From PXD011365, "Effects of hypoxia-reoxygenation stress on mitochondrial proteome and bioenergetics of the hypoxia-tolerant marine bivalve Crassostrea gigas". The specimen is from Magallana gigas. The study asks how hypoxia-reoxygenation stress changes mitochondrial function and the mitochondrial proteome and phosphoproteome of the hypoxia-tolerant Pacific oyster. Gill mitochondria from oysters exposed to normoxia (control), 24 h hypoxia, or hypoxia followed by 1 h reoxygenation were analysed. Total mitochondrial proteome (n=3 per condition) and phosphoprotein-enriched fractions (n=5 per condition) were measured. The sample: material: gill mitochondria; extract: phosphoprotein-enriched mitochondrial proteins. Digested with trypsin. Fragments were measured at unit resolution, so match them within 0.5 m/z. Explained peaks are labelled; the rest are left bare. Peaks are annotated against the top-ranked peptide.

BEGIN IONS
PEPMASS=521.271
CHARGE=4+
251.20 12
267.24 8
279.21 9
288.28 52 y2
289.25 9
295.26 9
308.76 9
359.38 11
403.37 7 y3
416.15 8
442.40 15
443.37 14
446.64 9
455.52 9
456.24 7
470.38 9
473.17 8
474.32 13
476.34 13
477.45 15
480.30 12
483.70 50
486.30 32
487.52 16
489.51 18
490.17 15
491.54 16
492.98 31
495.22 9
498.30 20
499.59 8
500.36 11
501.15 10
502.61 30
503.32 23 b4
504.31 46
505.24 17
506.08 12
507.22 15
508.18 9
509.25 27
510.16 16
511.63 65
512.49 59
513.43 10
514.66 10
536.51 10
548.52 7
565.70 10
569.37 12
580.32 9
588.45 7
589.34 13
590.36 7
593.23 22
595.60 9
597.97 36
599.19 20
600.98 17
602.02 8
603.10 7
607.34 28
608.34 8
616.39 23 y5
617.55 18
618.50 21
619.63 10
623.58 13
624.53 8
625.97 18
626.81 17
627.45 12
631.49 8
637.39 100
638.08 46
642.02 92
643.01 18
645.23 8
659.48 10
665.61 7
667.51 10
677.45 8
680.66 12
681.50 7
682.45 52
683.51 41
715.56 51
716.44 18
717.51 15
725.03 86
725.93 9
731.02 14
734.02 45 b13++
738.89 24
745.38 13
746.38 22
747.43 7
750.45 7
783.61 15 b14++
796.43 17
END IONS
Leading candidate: FKNLDGDNKGYITVNDLR, confident, 98%
Modifications: none
Elemental formula: C91H144N26O30
Intensity explained: 8%
Bonds covered: 5 of 17
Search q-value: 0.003
Precursor neutral mass: 2081.055 Da
Order not shown by the fragments: F1-L4, D5-T13, L17-R18